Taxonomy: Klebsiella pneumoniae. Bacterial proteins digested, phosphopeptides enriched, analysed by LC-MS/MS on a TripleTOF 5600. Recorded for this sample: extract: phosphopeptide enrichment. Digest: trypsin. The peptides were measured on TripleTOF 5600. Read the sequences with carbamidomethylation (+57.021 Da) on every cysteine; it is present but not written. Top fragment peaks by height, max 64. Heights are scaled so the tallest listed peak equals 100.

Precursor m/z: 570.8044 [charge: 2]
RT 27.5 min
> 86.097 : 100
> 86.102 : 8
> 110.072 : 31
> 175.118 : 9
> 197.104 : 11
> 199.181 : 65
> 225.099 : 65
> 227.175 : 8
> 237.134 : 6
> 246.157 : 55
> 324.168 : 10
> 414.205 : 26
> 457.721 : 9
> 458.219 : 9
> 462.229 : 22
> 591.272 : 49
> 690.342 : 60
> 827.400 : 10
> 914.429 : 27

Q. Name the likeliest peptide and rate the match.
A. IISHVESEAR
Estimated probability: 99%

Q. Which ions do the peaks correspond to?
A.
- 86.097: imm L/I
- 110.072: imm H
- 175.118: y1
- 197.104: int. SH-28
- 199.181: a2
- 225.099: int. SH
- 227.175: b2
- 237.134: int. HV
- 246.157: y2
- 324.168: int. SHV
- 414.205: y7^2+
- 457.721: y8^2+
- 458.219: y8^2+ iso1
- 462.229: y4
- 591.272: y5
- 690.342: y6
- 827.400: y7
- 914.429: y8

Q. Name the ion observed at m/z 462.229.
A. That's y4 at m/z 462.229, in other words the last 4 residues (SEAR), charge 1+.